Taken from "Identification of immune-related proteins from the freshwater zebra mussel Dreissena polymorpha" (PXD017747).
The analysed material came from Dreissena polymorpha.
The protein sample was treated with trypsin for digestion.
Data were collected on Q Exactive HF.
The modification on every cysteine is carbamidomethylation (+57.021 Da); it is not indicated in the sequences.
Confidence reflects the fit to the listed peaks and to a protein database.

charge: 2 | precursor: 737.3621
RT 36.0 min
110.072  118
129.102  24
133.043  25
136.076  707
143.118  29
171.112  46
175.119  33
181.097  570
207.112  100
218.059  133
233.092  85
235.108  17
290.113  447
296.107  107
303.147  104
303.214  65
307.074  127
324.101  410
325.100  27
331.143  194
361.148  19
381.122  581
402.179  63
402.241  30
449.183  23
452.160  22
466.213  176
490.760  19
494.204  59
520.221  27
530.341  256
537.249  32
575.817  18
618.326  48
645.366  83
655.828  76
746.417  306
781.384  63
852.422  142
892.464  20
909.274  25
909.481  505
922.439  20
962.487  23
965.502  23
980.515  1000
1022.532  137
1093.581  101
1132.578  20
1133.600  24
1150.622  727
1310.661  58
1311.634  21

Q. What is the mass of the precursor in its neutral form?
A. 1472.710 Da [(m/z − 1.00728) × 2].

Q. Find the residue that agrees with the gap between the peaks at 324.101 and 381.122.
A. The distance between the peaks is 57.021, which fits the residue mass of glycine (G), 57.021.

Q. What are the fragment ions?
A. y2 +RK at 303.214 | y4 +QV at 530.341 | y5 +D at 645.366 | y6 +T at 746.417 | y7 +Y at 909.481 | y8 +A at 980.515 | y8^2+ at 490.760 | y10 +GI at 1150.622 | y10^2+ at 575.817 | y11 +C at 1310.661 | y11^2+ at 655.828 | b2 +YC at 324.101 | b3 +G at 381.122 | b4 +I at 494.204 | y1-18 at 129.102 | y7-17 at 892.464 | y10-17 at 1133.600 | a2 at 296.107 | a4 at 466.213 | internal-GI-28 at 143.118 | internal-GI at 171.112 | internal-AY-28 at 207.112 | internal-CG at 218.059 | internal-AY at 235.108 | internal-CGI at 331.143 | internal-CGIA at 402.179 | Imm-C(cam) at 133.043 | Imm-Y at 136.076

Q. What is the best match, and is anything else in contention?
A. YCGIAYTDQVRK
ID confidence: confident, 99%
Other candidates: none

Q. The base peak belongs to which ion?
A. The ion y8 accounts for m/z 980.515: the last 8 residues (AYTDQVRK), charge 1+.

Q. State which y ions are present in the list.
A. y2, y4, y5, y6, y7, y8, y10 and y11.